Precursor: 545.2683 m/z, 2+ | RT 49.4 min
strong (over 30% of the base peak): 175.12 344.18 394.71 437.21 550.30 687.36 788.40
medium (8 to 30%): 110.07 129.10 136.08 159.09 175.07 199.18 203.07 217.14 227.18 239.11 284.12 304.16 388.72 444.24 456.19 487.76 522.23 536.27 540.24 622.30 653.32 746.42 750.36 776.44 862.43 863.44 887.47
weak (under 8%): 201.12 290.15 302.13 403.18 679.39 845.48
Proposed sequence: DSVTHLFDR
How sure: very high
Alternatives: none in contention
Elemental formula: C47H72N14O16
Theoretical neutral mass: 1088.5251 Da
Cleavages seen: 8 of 8
Protein match: Synaptic vesicle membrane protein VAT-1 homolog-like (VAT1L, Q9HCJ6)
Protein positions: 223-231
Fragment assignments:
175.12: y1
290.15: y2
437.21: y3
550.30: y4
687.36: y5
344.18: y5^2
788.40: y6
394.71: y6^2
887.47: y7
444.24: y7^2
487.76: y8^2
203.07: b2
302.13: b3
403.18: b4
540.24: b5
653.32: b6
284.12: b3-H2O
522.23: b5-H2O
175.07: a2
536.27: precursor-H2O^2
201.12: int VT
239.11: int TH
110.07: immonium H

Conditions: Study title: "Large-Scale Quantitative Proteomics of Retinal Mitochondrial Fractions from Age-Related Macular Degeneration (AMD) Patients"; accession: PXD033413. Sample species: Homo sapiens. Experimental condition: material: retinal pigment epithelium, organelle-enriched fraction; clinical group: early AMD (Minnesota Grading System stage 2). Proteins were cut into peptides with trypsin. Spectra were acquired on Orbitrap Fusion Lumos.